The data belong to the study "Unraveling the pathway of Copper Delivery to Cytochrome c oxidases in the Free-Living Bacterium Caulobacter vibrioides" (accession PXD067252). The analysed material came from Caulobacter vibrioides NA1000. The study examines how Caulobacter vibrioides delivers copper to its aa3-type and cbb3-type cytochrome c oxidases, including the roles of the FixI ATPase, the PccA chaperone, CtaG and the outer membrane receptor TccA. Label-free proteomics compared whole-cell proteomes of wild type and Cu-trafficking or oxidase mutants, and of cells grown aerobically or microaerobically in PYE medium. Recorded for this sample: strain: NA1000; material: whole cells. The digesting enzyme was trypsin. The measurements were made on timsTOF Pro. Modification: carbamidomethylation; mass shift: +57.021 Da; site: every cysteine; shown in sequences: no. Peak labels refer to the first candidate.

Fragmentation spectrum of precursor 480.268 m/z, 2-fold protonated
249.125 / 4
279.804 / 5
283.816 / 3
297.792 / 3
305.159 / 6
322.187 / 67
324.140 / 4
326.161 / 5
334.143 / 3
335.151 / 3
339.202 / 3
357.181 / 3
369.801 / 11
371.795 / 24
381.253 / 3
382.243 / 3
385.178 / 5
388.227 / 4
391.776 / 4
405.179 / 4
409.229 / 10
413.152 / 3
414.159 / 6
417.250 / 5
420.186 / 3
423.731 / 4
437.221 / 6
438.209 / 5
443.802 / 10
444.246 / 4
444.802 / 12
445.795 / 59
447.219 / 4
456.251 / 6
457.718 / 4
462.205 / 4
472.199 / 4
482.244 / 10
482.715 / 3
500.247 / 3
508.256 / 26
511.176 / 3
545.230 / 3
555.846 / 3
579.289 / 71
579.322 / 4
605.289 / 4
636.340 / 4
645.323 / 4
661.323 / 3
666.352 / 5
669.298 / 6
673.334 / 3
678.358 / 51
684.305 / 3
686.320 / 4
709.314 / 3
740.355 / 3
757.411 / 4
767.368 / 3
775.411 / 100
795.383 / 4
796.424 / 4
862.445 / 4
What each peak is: y2-17 at 305.159, y2 at 322.187, internal ADF at 334.143, internal APVA at 339.202, internal VAAD at 357.181, b4 at 381.253, internal AADF at 405.179, y3-17 at 420.186, y8^2 at 423.731, y3 at 437.221, y4 at 508.256, y5 at 579.289, y6-17 at 661.323, y6 at 678.358, y7-18 at 757.411, y7 at 775.411
Likeliest peptide: LAPVAADFR 99%
Chemical formula: C44H70N12O12
Theoretical neutral mass: 958.5236 Da
Intensity explained: 54%
Protein match: Exopolyphosphatase (ppx1, A0A0H3C928)
Position in protein: 190-198
Organism: Caulobacter vibrioides
Measured neutral mass: 958.521 Da